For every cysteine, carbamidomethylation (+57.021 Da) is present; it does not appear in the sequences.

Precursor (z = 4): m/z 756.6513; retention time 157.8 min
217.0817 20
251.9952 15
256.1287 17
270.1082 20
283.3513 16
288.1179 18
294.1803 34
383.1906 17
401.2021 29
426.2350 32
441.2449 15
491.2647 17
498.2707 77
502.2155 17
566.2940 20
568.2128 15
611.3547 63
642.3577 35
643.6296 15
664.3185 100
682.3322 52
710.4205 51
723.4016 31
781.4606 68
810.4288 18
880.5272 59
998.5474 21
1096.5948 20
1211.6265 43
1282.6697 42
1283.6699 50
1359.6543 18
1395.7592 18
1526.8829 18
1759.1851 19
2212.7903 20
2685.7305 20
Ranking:
* TGPAVTTLSAVTEAESLIADSEVAVIGFFK, probability 90%
Formula: C136H219N31O46
Precursor mass error: +0.3 ppm
Matched intensity: 64%
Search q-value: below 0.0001
Precursor neutral mass: 3022.576 Da
Interpreted peaks:
| m/z | ion |
|---|---|
| 294.1803 | y2 |
| 441.2449 | y3 |
| 498.2707 | y4 |
| 611.3547 | y5 |
| 710.4205 | y6 |
| 781.4606 | y7 |
| 880.5272 | y8 |
| 1096.5948 | y10 |
| 1211.6265 | y11 |
| 1282.6697 | y12 |
| 1395.7592 | y13 |
| 256.1287 | b3 |
| 426.2350 | b5 |
| 998.5474 | b11 |
| 723.4016 | b8-H2O |
| 810.4288 | b9-H2O |
| 217.0817 | internal ES |
| 270.1082 | internal AES-H2O |
| 288.1179 | internal AES |
| 401.2021 | internal AVTE |
| 1283.6699 | y12 M+1 |

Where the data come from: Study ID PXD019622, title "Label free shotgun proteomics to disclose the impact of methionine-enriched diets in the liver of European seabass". Biological source: Dicentrarchus labrax. Liver protein extracted in urea/thiourea/CHAPS, 2-D cleanup, SP3 preparation, Trypsin/LysC digestion; nanoLC on 50 cm C18 EASY-Spray column coupled to Q Exactive, positive DDA top-10 HCD; TOP3 precursor-intensity label-free quantification. Proteins were cut into peptides with trypsin. Tandem mass spectra were obtained on Q Exactive.